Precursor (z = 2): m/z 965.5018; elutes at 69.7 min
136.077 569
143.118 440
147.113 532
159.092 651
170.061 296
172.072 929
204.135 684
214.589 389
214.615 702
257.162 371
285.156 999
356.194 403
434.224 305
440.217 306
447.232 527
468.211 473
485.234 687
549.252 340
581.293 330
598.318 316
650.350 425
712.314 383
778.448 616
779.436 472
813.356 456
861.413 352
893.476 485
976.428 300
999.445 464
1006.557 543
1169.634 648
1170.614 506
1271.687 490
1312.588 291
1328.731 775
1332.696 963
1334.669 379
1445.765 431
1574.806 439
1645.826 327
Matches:
  GNIAEIYYLDKGEFLGK, probability 0.99
Modifications: none
Calculated monoisotopic mass: 1928.9884 Da
From protein: hydroxyethylthiazole kinase (PF3D7_1239600, Q8I527)
Taxon: Plasmodium falciparum
Measured neutral mass: 1928.989 Da
Order taken from the database: G1-N2, G12-L15
Annotation:
285.156,b3
1332.696,y11
172.072,b2
485.234,b5
204.135,y2
1169.634,y10
778.448,y7
136.077,imm. Y
1006.557,y9
147.113,y1
447.232,y8²⁺
893.476,y8
468.211,b5-NH3
1574.806,y13
1445.765,y12
650.350,y6
356.194,b4
257.162,a3
581.293,b6-NH3
1645.826,y14
598.318,b6
440.217,internal-IYY

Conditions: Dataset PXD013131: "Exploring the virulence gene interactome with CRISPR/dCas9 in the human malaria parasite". The material is from Plasmodium falciparum 3D7. Peptides were produced with trypsin as the protease. Instrument: Q Exactive HF-X, HCD.